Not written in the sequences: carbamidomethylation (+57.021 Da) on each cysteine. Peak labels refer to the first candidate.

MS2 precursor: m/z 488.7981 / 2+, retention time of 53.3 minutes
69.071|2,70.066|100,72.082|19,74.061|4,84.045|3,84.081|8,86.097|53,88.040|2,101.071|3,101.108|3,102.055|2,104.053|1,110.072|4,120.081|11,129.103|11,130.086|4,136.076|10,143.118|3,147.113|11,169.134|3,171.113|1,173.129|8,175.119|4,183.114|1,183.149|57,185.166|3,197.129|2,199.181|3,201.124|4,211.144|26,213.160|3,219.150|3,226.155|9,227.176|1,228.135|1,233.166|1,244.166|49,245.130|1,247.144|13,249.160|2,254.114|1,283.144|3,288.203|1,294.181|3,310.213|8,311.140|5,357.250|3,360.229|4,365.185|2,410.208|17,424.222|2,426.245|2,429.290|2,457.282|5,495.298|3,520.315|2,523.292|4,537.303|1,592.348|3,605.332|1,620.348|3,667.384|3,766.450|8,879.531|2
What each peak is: 147.11 = y1+ +K, 244.17 = y2+ +P, 357.25 = y3+ +I, 520.32 = y4+ +Y, 667.38 = y5+ +F, 766.45 = y6+ +V, 879.53 = y7+ +I, 211.14 = b2+ +PI, 310.21 = b3+ +V, 457.28 = b4+ +F, 620.35 = b5+ +Y, 129.10 = y1-H2O+, 130.09 = y1-NH3+, 226.16 = y2-H2O+, 183.15 = a2+, 592.35 = a5+, 185.17 = internal IV-CO, 213.16 = internal IV, 219.15 = internal VF-CO, 247.14 = internal VF, 283.14 = internal FY-CO, 311.14 = internal FY, 360.23 = internal IVF, 410.21 = internal VFY, 424.22 = internal FYI, 523.29 = internal IVFY, 70.07 = imm(P), 72.08 = imm(V), 84.08 = imm(K-NH3), 86.10 = imm(L/I), 101.11 = imm(K), 120.08 = imm(F), 136.08 = imm(Y)
Best match: PIVFYIPK, 99%
PTMs: none | Chemical formula: C51H77N9O10 | Calculated monoisotopic mass: 975.5793 Da | Bond coverage: 7 of 7 | Residues the ladder does not order: none

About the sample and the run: Proteins were subjected to digestion with trypsin. Fragmentation = HCD.